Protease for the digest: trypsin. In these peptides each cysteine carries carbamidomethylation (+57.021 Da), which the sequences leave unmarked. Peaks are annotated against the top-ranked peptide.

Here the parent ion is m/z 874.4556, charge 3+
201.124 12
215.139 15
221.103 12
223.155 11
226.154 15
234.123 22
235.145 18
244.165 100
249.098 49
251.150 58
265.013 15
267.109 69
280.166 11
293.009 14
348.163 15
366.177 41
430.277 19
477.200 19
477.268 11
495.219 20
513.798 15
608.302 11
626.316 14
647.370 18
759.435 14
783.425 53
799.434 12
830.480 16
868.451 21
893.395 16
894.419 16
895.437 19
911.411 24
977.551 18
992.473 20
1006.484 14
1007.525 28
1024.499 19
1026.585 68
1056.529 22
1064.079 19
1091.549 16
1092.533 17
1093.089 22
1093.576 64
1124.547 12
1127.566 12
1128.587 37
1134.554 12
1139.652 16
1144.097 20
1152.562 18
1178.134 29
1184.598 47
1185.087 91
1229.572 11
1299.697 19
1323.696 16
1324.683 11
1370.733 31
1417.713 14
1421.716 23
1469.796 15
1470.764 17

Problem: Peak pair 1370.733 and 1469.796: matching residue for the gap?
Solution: The spacing of 99.063 matches valine (V), whose residue mass is 99.068.

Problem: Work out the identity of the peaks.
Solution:
201.12: internal LS
215.14: internal TI
226.15: y(2)-H2O
244.17: y(2)
249.10: b(2)-H2O
267.11: b(2)
348.16: b(3)-H2O
366.18: b(3)
477.20: b(4)-H2O
495.22: b(4)
513.80: y(9)^2
608.30: b(5)
626.32: b(11)^2
799.43: y(14)^2
868.45: precursor-H2O^3
893.40: b(8)-H2O
911.41: b(8)
1006.48: b(9)-H2O
1007.53: y(18)^2
1024.50: b(9)
1026.59: y(9)
1064.08: y(19)^2
1124.55: b(20)-NH3^2
1128.59: y(20)^2
1134.55: b(10)-H2O
1139.65: y(10)
1152.56: b(10)
1178.13: y(21)^2
1299.70: y(11)
1370.73: y(12)
1469.80: y(13)

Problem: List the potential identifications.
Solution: {"EHVELSDTIQVACLPEKDSLLPK": "99%"}